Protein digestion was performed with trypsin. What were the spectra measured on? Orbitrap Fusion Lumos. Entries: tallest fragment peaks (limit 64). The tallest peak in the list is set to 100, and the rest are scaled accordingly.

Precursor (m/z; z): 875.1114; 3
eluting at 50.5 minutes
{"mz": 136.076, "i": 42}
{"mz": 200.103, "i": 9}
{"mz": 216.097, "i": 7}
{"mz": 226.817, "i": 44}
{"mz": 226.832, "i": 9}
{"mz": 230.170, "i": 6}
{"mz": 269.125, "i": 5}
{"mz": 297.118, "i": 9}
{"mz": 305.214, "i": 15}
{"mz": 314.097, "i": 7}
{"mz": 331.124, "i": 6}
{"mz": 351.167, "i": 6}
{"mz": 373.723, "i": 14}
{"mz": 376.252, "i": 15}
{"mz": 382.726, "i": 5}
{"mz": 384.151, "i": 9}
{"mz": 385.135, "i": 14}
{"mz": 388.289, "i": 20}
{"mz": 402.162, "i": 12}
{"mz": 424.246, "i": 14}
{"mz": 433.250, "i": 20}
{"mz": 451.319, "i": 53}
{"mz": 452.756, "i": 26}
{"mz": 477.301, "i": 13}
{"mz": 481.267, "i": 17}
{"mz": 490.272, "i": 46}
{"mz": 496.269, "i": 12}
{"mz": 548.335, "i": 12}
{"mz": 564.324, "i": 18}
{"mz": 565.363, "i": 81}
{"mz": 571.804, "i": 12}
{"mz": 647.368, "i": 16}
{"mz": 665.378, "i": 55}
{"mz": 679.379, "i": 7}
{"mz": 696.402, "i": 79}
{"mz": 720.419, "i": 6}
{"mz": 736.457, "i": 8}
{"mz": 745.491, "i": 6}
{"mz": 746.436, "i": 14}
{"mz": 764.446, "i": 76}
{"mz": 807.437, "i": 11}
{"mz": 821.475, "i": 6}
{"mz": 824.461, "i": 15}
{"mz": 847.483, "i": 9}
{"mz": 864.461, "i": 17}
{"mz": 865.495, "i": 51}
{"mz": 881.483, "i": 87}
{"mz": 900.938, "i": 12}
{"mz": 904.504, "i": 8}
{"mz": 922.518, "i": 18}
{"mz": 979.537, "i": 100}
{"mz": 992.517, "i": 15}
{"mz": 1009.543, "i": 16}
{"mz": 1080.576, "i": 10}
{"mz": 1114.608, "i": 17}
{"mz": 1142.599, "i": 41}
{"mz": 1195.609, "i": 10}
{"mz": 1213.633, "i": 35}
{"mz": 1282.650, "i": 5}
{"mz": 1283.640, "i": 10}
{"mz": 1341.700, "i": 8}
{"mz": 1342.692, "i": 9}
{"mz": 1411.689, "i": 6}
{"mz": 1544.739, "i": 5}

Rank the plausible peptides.
1. (tmtpro)-ATSTVTGGYAQSDAQGQMNK(tmtpro), 99%

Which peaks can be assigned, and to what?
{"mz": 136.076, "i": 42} [Y immonium]
{"mz": 200.103, "i": 9} [internal AQ]
{"mz": 216.097, "i": 7} [internal QS]
{"mz": 226.817, "i": 44} [unassigned]
{"mz": 226.832, "i": 9} [unassigned]
{"mz": 230.170, "i": 6} [unassigned]
{"mz": 269.125, "i": 5} [unassigned]
{"mz": 297.118, "i": 9} [unassigned]
{"mz": 305.214, "i": 15} [tag ion]
{"mz": 314.097, "i": 7} [unassigned]
{"mz": 331.124, "i": 6} [internal QSD]
{"mz": 351.167, "i": 6} [unassigned]
{"mz": 373.723, "i": 14} [unassigned]
{"mz": 376.252, "i": 15} [b1]
{"mz": 382.726, "i": 5} [unassigned]
{"mz": 384.151, "i": 9} [unassigned]
{"mz": 385.135, "i": 14} [unassigned]
{"mz": 388.289, "i": 20} [unassigned]
{"mz": 402.162, "i": 12} [internal AQSD]
{"mz": 424.246, "i": 14} [unassigned]
{"mz": 433.250, "i": 20} [unassigned]
{"mz": 451.319, "i": 53} [y1]
{"mz": 452.756, "i": 26} [unassigned]
{"mz": 477.301, "i": 13} [b2]
{"mz": 481.267, "i": 17} [unassigned]
{"mz": 490.272, "i": 46} [unassigned]
{"mz": 496.269, "i": 12} [unassigned]
{"mz": 548.335, "i": 12} [y2-NH3]
{"mz": 564.324, "i": 18} [unassigned]
{"mz": 565.363, "i": 81} [y2]
{"mz": 571.804, "i": 12} [unassigned]
{"mz": 647.368, "i": 16} [b4-H2O]
{"mz": 665.378, "i": 55} [b4]
{"mz": 679.379, "i": 7} [y3-NH3]
{"mz": 696.402, "i": 79} [y3]
{"mz": 720.419, "i": 6} [unassigned]
{"mz": 736.457, "i": 8} [a5]
{"mz": 745.491, "i": 6} [unassigned]
{"mz": 746.436, "i": 14} [b5-H2O]
{"mz": 764.446, "i": 76} [b5]
{"mz": 807.437, "i": 11} [y4-NH3]
{"mz": 821.475, "i": 6} [unassigned]
{"mz": 824.461, "i": 15} [y4]
{"mz": 847.483, "i": 9} [b6-H2O]
{"mz": 864.461, "i": 17} [y5-NH3]
{"mz": 865.495, "i": 51} [b6]
{"mz": 881.483, "i": 87} [y5]
{"mz": 900.938, "i": 12} [unassigned]
{"mz": 904.504, "i": 8} [b7-H2O]
{"mz": 922.518, "i": 18} [b7]
{"mz": 979.537, "i": 100} [b8]
{"mz": 992.517, "i": 15} [y6-NH3]
{"mz": 1009.543, "i": 16} [y6]
{"mz": 1080.576, "i": 10} [y7]
{"mz": 1114.608, "i": 17} [a9]
{"mz": 1142.599, "i": 41} [b9]
{"mz": 1195.609, "i": 10} [y8]
{"mz": 1213.633, "i": 35} [b10]
{"mz": 1282.650, "i": 5} [y9]
{"mz": 1283.640, "i": 10} [unassigned]
{"mz": 1341.700, "i": 8} [b11]
{"mz": 1342.692, "i": 9} [b11 13C]
{"mz": 1411.689, "i": 6} [b12-NH3]
{"mz": 1544.739, "i": 5} [unassigned]

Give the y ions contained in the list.
y1, y2, y3, y4, y5, y6, y7, y8 and y9.